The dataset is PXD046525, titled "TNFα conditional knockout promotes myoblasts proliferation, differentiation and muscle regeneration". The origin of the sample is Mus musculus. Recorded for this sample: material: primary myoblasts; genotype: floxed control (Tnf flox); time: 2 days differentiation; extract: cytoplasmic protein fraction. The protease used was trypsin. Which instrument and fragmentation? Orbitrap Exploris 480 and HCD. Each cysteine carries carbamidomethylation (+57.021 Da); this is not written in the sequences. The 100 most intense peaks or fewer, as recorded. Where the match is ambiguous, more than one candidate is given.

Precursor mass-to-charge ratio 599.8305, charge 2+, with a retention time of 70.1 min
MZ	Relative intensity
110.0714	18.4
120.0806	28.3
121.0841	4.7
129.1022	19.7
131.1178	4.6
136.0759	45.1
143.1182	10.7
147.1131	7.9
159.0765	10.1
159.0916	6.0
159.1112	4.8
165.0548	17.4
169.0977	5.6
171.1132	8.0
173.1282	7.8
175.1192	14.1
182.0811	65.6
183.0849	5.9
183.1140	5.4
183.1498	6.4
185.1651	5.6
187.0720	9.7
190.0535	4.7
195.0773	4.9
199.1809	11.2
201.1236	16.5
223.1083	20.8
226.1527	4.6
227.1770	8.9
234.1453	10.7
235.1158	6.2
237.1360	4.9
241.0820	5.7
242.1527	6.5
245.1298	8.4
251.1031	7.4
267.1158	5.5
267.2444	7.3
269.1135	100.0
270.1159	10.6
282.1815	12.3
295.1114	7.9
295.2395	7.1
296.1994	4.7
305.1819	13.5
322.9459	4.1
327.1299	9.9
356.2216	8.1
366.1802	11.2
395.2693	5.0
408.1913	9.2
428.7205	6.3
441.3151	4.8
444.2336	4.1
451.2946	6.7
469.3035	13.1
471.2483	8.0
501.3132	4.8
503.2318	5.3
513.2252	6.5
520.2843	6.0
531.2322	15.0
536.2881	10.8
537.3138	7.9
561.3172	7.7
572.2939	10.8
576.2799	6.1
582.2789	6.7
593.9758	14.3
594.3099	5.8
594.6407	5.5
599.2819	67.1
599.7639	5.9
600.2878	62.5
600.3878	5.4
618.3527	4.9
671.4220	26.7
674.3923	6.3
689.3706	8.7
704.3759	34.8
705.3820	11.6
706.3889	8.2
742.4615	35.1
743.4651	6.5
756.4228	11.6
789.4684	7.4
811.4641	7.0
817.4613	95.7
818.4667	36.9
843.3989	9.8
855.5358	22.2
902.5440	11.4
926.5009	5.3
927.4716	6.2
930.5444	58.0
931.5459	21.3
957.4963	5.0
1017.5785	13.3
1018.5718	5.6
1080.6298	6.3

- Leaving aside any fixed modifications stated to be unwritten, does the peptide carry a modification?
  No.

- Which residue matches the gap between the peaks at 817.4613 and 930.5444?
  The gap amounts to 113.0831; the matching residue is leucine or isoleucine (L/I) at residue mass 113.0841.

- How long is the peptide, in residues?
  Number of residues: 10.

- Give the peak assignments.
  y2 = 269.1135 | b7 = 817.4613 | y1 = 182.0811 | b8 = 930.5444 | imm Y = 136.0759 | b7 isotope = 818.4667 | b6 = 704.3759 | imm F = 120.0806 | b8 isotope = 931.5459 | b9 = 1017.5785 | int(PAL) = 282.1815 | b6 isotope = 705.3820 | a8 = 902.5440 | b4 = 536.2881 | y2 isotope = 270.1159 | int(PFY) = 408.1913 | int(PFYPAL) = 689.3706 | b6 2nd isotope = 706.3889 | a7 = 789.4684 | y2-H2O = 251.1031 | int(PFYPA) = 576.2799 | y1 isotope = 183.0849 | imm F isotope = 121.0841 | b2 = 226.1527

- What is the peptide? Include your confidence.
  KPFYPALISY
Conf.: 99%
Other possibilities: none

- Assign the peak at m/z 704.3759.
  At m/z 704.3759 the ion is b6, which denotes the first 6 residues (KPFYPA), charge 1+.

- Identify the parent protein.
  Nucleoside diphosphate kinase, mitochondrial (Nme4, Q9WV84), residues 90 to 99.

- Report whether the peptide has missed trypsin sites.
  No site was missed.

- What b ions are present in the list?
  b2, b4, b6, b7, b8 and b9.